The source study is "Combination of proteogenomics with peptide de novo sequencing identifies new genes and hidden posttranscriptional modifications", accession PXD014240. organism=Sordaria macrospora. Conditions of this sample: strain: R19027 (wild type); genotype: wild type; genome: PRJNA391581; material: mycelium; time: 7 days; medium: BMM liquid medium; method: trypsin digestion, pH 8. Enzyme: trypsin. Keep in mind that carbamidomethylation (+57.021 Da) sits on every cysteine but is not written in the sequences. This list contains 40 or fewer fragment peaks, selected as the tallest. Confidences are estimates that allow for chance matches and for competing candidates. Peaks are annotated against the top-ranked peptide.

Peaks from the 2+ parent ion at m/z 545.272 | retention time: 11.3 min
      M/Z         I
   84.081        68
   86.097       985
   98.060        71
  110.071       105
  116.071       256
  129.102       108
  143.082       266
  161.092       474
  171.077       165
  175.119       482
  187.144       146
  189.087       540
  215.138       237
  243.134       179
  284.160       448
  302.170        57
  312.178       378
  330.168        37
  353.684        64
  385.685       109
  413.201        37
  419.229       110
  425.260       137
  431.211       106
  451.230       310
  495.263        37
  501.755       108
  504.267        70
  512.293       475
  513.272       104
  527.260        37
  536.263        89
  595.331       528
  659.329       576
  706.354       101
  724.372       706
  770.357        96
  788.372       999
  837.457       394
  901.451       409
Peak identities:
* 788.372 = y6
* 86.097 = imm(L/I)
* 724.372 = y6-CH4SO
* 659.329 = y5
* 189.087 = b2
* 595.331 = y5-CH4SO
* 175.119 = y1
* 512.293 = y4
* 161.092 = a2
* 284.160 = b3-H2O
* 901.451 = y7
* 837.457 = y7-CH4SO
* 312.178 = y2
* 451.230 = y7(2+)
* 215.138 = int. TL
* 243.134 = int. LE
* 171.077 = b2-H2O
* 187.144 = int. TL-CO
* 425.260 = y3
* 419.229 = y7-CH4SO(2+)
* 385.685 = y6-H2O(2+)
* 501.755 = y8(2+)
* 431.211 = b4
* 110.071 = imm(H)
* 513.272 = p-CH4SO(2+)
* 770.357 = y6-H2O
* 536.263 = p-H2O(2+)
* 302.170 = b3
* 330.168 = y5(2+)
* 495.263 = y4-NH3
* 413.201 = b4-H2O
Sequences that fit:
1. STLEM(ox)SLHR (near certain, 99%)
Modified residues: oxidation on M5
Monoisotopic mass: 1088.5284 Da
Matched intensity: 90%
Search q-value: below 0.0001
Protein's organism: Sordaria macrospora